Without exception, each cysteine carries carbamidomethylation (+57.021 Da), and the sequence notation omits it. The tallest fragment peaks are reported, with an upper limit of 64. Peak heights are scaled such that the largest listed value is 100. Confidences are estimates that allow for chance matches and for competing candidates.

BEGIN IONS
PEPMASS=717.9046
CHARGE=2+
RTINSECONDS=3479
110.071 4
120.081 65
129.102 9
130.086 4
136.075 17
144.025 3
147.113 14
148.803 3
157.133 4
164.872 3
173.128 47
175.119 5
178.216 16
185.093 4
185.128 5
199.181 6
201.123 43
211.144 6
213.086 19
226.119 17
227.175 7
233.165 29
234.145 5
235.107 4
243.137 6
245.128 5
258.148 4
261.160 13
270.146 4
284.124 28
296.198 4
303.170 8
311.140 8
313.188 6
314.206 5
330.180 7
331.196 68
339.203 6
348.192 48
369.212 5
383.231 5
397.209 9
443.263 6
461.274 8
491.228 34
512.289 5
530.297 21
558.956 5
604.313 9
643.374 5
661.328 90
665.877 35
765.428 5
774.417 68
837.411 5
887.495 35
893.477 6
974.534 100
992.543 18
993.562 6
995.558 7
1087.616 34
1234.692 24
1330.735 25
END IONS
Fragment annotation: 120.081 (F immonium) | 129.102 (y1-H2O) | 130.086 (y1-NH3) | 147.113 (y1) | 173.128 (a2) | 185.093 (PS internal) | 199.181 (LL-CO internal) | 201.123 (b2) | 227.175 (LL internal) | 233.165 (LF-CO internal) | 234.145 (y2) | 261.160 (LF internal) | 296.198 (LSL-H2O internal) | 313.188 (y3-H2O) | 314.206 (LSL internal) | 330.180 (b3-H2O) | 331.196 (y3) | 348.192 (b3) | 443.263 (b4-H2O) | 461.274 (b4) | 491.228 (y4) | 530.297 (b5-H2O) | 604.313 (y5) | 643.374 (b6-H2O) | 661.328 (y6) | 665.877 (y12-NH3 2+) | 774.417 (y7) | 887.495 (y8) | 974.534 (y9) | 1087.616 (y10) | 1234.692 (y11) | 1330.735 (y12-NH3)
Candidate peptides:
1. SLFLSLLGLCPSK [99%]
Precursor mass error: -0.4 ppm | Bonds covered: 11 of 12 | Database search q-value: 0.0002 | Neutral mass: 1433.795 Da | Cleavage: one end was not made by the enzyme

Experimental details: Conditions of this sample: run type: standard; material: synthetic tryptic peptide pool. MS2 spectra: HCD, acquired on Orbitrap Fusion ETD. Sample: chemically synthesised peptides.